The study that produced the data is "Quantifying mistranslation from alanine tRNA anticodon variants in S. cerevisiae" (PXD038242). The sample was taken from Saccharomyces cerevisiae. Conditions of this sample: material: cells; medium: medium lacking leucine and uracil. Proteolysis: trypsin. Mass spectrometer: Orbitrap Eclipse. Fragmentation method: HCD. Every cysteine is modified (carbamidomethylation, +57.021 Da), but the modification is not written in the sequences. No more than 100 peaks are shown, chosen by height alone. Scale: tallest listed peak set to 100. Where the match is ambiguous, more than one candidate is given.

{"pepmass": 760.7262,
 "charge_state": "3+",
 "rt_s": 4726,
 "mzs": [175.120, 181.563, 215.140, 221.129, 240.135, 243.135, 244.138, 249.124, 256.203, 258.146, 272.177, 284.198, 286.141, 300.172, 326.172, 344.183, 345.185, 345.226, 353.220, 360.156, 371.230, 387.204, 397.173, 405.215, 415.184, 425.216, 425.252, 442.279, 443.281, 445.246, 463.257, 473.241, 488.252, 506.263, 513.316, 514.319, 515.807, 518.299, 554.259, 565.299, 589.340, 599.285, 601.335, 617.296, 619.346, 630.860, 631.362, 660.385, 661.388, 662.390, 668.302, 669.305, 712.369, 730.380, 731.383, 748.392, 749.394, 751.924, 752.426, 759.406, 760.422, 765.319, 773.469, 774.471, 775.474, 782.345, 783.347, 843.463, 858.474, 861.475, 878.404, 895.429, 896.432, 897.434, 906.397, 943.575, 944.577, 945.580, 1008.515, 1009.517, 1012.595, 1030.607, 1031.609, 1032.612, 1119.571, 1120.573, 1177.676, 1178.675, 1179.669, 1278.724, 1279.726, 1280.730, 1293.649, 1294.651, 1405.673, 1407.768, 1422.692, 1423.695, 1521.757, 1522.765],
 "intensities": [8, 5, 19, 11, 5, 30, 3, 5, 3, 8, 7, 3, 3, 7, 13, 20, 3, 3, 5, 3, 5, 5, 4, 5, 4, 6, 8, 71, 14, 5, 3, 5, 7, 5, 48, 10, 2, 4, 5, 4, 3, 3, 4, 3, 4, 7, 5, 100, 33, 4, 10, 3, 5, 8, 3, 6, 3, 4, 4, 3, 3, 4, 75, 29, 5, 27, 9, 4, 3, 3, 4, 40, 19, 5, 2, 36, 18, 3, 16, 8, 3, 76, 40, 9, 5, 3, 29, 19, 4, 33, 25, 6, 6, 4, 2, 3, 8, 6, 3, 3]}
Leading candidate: LWASSTLVEDK[+42.0106]ILNNESYR
Estimated confidence: 0.99
Mods: acetylation on K11
Theoretical neutral mass: 2279.1434 Da
Precursor mass error: +5.9 ppm
Explained intensity: 18%
Cleavages seen: 11 of 18
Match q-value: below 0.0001
Protein match: Protein transport protein SEC24 (SEC24, P40482)
Taxon: Saccharomyces cerevisiae
Precursor neutral mass: 2279.157 Da
Stretches of unproven order: L1-W2, A3-L7, D10-K11, S17-Y18
Annotation: 175.120: y1, 425.216: y3, 554.259: y4, 668.302: y5, 782.345: y6, 895.429: y7, 1008.515: y8, 1293.649: y10, 1422.692: y11, 1521.757: y12, 300.172: b2, 858.474: b8, 765.319: y6-NH3, 878.404: y7-NH3, 1405.673: y11-NH3, 272.177: a2, 669.305: y5 isotope, 783.347: y6 isotope, 896.432: y7 isotope, 897.434: y7 2nd isotope, 1009.517: y8 isotope, 1294.651: y10 isotope, 1423.695: y11 isotope, 1522.765: y12 isotope